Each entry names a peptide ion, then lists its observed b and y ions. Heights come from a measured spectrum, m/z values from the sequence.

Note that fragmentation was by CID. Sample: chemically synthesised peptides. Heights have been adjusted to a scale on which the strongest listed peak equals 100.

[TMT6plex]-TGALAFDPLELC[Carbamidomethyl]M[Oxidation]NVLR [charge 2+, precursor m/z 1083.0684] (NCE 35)
459.276 (8) (b3)
572.361 (11) (b4)
643.398 (14) (b5)
790.466 (8) (b6)
905.493 (100) (b7)
921.464 (6) (y7)
1244.672 (8) (b10)
1260.644 (67) (y10)
1357.756 (3) (b11)
1375.671 (8) (y11)
1522.739 (6) (y12)
1593.776 (6) (y13)

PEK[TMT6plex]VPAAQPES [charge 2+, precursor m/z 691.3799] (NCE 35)
227.103 (17) (b2)
235.092 (1) (y2)
332.145 (77) (y3)
426.263 (4) (b6²⁺)
460.204 (5) (y4)
461.782 (6) (b7²⁺)
525.811 (100) (b8²⁺)
584.361 (11) (b3)
683.429 (56) (b4)
699.331 (7) (y7)
780.482 (1) (b5)
798.399 (4) (y8)
851.519 (10) (b6)
922.556 (17) (b7)
1050.615 (65) (b8)

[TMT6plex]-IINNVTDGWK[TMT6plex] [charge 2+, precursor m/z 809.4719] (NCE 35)
343.254 (12) (b1)
376.276 (13) (y1)
456.338 (10) (b2)
562.355 (4) (y2)
570.381 (8) (b3)
619.377 (100) (y3)
684.424 (15) (b4)
734.403 (8) (y4)
783.493 (16) (b5)
835.451 (17) (y5)
884.540 (7) (b6)
934.520 (8) (y6)
999.567 (91) (b7)
1048.562 (10) (y7)
1056.589 (5) (b8)
1162.605 (20) (y8)
1242.668 (7) (b9)
1275.689 (24) (y9)

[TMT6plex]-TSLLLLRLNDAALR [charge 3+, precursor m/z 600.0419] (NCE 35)
175.119 (2) (y1)
331.218 (1) (b1)
359.240 (1) (y3)
418.250 (2) (b2)
430.277 (42) (y4)
513.847 (6) (b7²⁺)
521.312 (1) (y9²⁺)
531.334 (5) (b3)
545.304 (3) (y5)
570.389 (2) (b8²⁺)
577.854 (2) (y10²⁺)
627.411 (3) (b9²⁺)
634.396 (1) (y11²⁺)
644.418 (11) (b4)
659.347 (6) (y6)
684.924 (100) (b10²⁺)
690.938 (2) (y12²⁺)
720.443 (14) (b11²⁺)
734.454 (5) (y13²⁺)
755.961 (36) (b12²⁺)
757.502 (16) (b5)
772.431 (9) (y7)
812.503 (20) (b13²⁺)
870.586 (3) (b6)
1139.771 (1) (b8)

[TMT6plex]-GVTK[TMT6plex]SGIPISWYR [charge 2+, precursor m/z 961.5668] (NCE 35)
287.192 (4) (b1)
338.182 (4) (y2)
386.260 (8) (b2)
487.308 (4) (b3)
494.813 (6) (b6²⁺)
524.262 (4) (y3)
551.355 (12) (b7²⁺)
599.882 (6) (b8²⁺)
611.294 (19) (y4)
656.424 (15) (b9²⁺)
699.940 (25) (b10²⁺)
718.417 (10) (y10²⁺)
724.378 (2) (y5)
768.940 (19) (y11²⁺)
792.979 (10) (b11²⁺)
818.475 (10) (y12²⁺)
821.430 (98) (y6)
844.566 (25) (b4)
874.511 (33) (b12²⁺)
931.598 (56) (b5)
934.515 (8) (y7)
988.619 (23) (b6)
991.536 (21) (y8)
1078.568 (31) (y9)
1101.703 (100) (b7)
1198.756 (2) (b8)
1311.840 (19) (b9)
1398.872 (6) (b10)
1435.826 (8) (y10)
1536.874 (21) (y11)
1584.951 (6) (b11)
1635.942 (4) (y12)
1748.015 (19) (b12)